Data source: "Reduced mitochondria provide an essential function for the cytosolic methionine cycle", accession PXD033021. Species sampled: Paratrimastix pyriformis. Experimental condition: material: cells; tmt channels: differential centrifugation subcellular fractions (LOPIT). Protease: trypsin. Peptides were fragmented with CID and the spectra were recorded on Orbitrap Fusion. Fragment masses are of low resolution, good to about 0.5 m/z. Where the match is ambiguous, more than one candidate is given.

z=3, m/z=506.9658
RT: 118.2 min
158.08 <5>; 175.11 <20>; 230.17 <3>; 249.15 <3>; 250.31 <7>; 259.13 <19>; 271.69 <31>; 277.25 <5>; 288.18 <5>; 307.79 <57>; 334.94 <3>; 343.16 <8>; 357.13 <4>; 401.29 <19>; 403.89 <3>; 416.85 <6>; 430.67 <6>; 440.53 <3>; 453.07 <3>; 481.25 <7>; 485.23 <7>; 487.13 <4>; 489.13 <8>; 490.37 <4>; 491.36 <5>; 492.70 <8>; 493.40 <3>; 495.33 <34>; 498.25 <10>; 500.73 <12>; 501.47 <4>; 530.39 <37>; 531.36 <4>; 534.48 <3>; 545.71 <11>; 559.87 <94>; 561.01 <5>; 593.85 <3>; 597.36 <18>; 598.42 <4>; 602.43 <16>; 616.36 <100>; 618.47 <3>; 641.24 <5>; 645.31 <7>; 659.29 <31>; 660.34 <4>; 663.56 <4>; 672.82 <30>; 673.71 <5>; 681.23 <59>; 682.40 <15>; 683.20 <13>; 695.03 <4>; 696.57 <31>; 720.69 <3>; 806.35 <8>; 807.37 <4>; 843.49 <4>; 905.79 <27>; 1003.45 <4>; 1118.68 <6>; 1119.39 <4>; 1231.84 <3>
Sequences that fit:
#1 (tmt)-IRDVFEEIIR | 0.99
Molecular formula: C66[13C]4H116N17[15N]O19
Monoisotopic mass: 1517.8769 Da
Matched intensity: 62%
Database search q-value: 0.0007
Species: Paratrimastix pyriformis
Measured neutral mass: 1517.876 Da
Residues the ladder does not order: none
Identified fragments:
m/z 158.08: y1-17
m/z 175.11: y1
m/z 250.31: b2^2
m/z 288.18: y2
m/z 307.79: b3^2
m/z 343.16: b1
m/z 401.29: y3
m/z 403.89: y6^2
m/z 430.67: b5^2
m/z 481.25: b2-18
m/z 495.33: b6^2
m/z 530.39: y4
m/z 531.36: y4 isotope
m/z 559.87: b7^2
m/z 597.36: b3-17
m/z 598.42: b3-17 isotope
m/z 616.36: b8^2
m/z 659.29: y5
m/z 660.34: y5 isotope
m/z 672.82: b9^2
m/z 806.35: y6
m/z 807.37: y6 isotope
m/z 843.49: b5-17
m/z 905.79: y7
m/z 1118.68: b7
m/z 1231.84: b8